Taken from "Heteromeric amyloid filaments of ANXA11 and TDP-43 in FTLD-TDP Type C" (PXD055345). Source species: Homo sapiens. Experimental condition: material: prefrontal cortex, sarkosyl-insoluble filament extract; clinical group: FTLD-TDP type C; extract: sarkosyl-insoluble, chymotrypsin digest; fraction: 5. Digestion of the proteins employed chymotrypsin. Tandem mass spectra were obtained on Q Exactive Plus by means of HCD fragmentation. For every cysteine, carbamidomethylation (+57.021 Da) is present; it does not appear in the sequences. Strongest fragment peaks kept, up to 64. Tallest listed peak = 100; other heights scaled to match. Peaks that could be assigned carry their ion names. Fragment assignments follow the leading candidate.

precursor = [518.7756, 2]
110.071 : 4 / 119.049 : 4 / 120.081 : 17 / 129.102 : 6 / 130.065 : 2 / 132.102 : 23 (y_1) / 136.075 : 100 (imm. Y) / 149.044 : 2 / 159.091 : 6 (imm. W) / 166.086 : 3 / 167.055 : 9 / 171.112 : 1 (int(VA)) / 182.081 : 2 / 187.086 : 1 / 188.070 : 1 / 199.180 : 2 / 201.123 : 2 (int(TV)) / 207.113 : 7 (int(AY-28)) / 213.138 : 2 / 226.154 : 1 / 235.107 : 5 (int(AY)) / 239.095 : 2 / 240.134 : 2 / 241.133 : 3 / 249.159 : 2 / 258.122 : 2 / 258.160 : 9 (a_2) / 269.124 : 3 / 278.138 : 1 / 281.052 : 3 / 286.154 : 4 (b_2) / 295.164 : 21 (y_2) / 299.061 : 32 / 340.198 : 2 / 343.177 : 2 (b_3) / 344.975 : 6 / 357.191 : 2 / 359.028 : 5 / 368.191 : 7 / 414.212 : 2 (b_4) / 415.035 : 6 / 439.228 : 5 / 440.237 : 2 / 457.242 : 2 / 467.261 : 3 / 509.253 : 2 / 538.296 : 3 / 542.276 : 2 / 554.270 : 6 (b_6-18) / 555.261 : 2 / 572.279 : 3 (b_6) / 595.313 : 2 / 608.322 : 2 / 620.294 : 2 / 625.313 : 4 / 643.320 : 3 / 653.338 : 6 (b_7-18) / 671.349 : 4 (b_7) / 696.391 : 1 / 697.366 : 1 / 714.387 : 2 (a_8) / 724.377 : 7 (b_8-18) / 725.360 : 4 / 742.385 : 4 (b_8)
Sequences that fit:
#1 WVGAGTVAYL (secure)
Modified residues: none
Monoisotopic mass: 1035.5389 Da
Precursor error: -2.2 ppm
Explained intensity: 55%
Bonds covered: 7 of 9
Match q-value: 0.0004
Taxon: Homo sapiens
Observed mass: 1035.537 Da